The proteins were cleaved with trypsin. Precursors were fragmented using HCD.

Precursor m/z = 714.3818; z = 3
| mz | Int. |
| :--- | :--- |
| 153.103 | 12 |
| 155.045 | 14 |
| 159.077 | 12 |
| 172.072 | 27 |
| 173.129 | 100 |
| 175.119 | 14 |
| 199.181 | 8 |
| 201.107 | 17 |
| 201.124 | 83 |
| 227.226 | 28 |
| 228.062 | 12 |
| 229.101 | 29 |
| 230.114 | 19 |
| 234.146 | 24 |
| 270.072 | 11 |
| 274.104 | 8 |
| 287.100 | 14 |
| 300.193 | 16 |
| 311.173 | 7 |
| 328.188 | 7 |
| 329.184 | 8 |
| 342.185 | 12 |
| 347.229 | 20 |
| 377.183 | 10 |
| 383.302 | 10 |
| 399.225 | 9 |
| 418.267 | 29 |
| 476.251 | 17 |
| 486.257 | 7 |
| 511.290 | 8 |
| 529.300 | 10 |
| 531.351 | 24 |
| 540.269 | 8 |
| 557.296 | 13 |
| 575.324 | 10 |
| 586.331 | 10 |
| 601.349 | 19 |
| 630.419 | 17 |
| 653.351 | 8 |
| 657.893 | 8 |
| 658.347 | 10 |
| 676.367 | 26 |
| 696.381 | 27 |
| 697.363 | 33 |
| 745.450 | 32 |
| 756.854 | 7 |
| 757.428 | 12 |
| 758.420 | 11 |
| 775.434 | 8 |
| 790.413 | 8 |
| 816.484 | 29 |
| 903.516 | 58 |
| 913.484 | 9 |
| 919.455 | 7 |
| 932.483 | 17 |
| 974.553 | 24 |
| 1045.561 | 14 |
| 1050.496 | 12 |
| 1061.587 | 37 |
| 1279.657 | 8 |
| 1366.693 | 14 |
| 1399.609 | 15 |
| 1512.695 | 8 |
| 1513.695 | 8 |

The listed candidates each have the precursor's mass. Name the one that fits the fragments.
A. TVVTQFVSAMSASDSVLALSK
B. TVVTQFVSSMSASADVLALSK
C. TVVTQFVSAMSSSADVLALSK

TVVTQFVSSMSASADVLALSK, candidate B. Count of matched b and y ions: 12 for A, 17 for B and 15 for C.

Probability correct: 99%
Peak labels: 234.146: y2; 347.229: y3; 418.267: y4; 531.351: y5; 630.419: y6; 745.450: y7; 816.484: y8; 903.516: y9; 974.553: y10; 1061.587: y11; 1279.657: y13; 1366.693: y14; 201.124: b2; 300.193: b3; 529.300: b5; 676.367: b6; 775.434: b7; 511.290: b5-H2O; 757.428: b7-H2O; 932.483: b9-NH3; 173.129: a2; 159.077: internal SA; 230.114: internal TQ; 274.104: internal SAD; 311.173: internal VTQ-H2O; 328.188: internal DVL; 329.184: internal VTQ; 377.183: internal TQF; 399.225: internal ADVL; 476.251: internal VTQF